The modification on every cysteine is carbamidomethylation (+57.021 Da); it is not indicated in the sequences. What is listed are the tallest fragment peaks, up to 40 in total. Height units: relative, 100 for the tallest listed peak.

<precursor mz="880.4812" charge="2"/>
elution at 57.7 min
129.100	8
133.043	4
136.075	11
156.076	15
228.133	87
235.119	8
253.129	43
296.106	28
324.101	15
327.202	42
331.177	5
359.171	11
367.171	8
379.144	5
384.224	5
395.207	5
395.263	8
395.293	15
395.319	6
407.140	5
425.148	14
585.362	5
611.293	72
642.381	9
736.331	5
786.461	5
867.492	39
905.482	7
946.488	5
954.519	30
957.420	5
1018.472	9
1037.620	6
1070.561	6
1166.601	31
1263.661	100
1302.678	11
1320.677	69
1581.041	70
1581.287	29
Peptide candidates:
1) INVLGPPDSPQGPLEVK	0.99
Modified residues: none | Molecular formula: C79H130N20O25 | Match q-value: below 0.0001 | Observed mass: 1758.948 Da
Fragment annotation:
mz,ion
585.362,y5
642.381,y6
867.492,y8
954.519,y9
1166.601,y11
1263.661,y12
1320.677,y13
228.133,b2
327.202,b3
129.100,y1-H2O
1302.678,y13-H2O
384.224,int. NVLG

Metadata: The sample originates from Schistosoma mansoni. Recorded for this sample: material: esophageal fragment of adult worm; time: adult, 45 days after mouse infection. Protease: trypsin. Instrument used: Q Exactive HF.